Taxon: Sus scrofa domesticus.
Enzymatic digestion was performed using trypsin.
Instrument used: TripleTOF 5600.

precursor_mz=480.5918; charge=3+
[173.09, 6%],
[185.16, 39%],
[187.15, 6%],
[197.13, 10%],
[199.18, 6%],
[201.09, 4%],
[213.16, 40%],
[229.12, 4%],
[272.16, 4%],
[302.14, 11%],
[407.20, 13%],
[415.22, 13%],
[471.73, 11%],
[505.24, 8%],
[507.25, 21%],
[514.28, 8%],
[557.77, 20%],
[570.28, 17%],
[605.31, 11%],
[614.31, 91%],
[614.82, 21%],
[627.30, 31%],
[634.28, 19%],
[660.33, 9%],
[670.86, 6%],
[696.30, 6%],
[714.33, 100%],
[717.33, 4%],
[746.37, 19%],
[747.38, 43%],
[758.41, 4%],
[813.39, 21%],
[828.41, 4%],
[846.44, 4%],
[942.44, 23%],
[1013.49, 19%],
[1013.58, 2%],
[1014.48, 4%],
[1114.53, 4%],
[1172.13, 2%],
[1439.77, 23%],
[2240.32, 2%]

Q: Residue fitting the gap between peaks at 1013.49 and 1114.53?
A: The gap equals 101.04 and corresponds to threonine (T), which has a residue mass of 101.05.

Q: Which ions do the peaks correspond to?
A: y6 = 570.28 | y7 = 627.30 | y8 = 714.33 | y9 = 813.39 | y9++ = 407.20 | y10 = 942.44 | y10++ = 471.73 | y11 = 1013.49 | y11++ = 507.25 | y12 = 1114.53 | y12++ = 557.77 | y13++ = 614.31 | y14++ = 670.86 | b2 = 213.16 | y13-H2O++ = 605.31 | a2 = 185.16 | precursor = 1439.77 | internal-TA = 173.09 | internal-EV = 229.12 | internal-TAE = 302.14 | internal-LTAE = 415.22

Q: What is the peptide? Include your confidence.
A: VILTAEVSGGSHGGR, 0.99

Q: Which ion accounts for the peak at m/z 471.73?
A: m/z: 471.73 | Ion: y10++ | Description: the last 10 residues (EVSGGSHGGR), charge 2+

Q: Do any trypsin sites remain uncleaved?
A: No site was missed.

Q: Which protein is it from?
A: Sortilin (A0A8D0R5B1), residues 273 to 287; it is shared, with other genes numbering 14.